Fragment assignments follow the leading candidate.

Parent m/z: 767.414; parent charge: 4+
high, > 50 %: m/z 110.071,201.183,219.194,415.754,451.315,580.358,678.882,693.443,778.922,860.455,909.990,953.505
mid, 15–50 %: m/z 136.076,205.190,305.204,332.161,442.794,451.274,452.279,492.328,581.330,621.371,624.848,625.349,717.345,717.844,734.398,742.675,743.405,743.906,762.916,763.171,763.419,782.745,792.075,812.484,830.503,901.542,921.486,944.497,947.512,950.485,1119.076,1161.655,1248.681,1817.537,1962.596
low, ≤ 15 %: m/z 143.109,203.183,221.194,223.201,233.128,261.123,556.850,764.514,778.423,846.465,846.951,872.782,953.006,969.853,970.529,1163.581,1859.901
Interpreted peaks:
imm. H	110.07
imm. Y	136.08
internal PY-CO	233.13
internal PY	261.12
internal PYA	332.16
y4²⁺	415.75
b2²⁺	442.79
y5²⁺	451.27
y1	451.32
b1	452.28
b3²⁺	492.33
b4²⁺	556.85
y2	580.36
y7²⁺	581.33
b5²⁺	621.37
y8²⁺	624.85
y8²⁺ 13C	625.35
b6²⁺	678.88
y3	693.44
b7-H2O²⁺	734.40
b7²⁺	743.41
b7²⁺ 13C	743.91
precursor-H2O⁴⁺	762.92
precursor-H2O⁴⁺ 13C	763.17
precursor-H2O⁴⁺ 13C2	763.42
b8²⁺	778.92
b15³⁺	792.08
y4-H2O	812.48
y4	830.50
y12-H2O²⁺	846.95
b9²⁺	860.46
b17³⁺	872.78
y5	901.54
b10²⁺	909.99
b11-H2O²⁺	944.50
b11²⁺	953.51
b14²⁺	1119.08
y7	1161.66
y8	1248.68
Top candidate: (+304.21)-FK(+304.21)VEEDEAYVSPYAHLEK(+304.21) (99%)
Chemical formula: C120[13C]21H216N31[15N]3O41; Bonds covered: 16 of 17; Neutral mass: 3065.627 Da; Order not shown by the fragments: P12-Y13

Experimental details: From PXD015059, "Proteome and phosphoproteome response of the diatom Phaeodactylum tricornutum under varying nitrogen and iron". Sample from Phaeodactylum tricornutum. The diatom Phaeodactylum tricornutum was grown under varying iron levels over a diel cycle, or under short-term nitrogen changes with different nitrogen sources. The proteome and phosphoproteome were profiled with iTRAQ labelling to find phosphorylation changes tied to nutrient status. Conditions of this sample: material: cells; fraction: fraction 3. The spectra were recorded on LTQ Orbitrap Velos.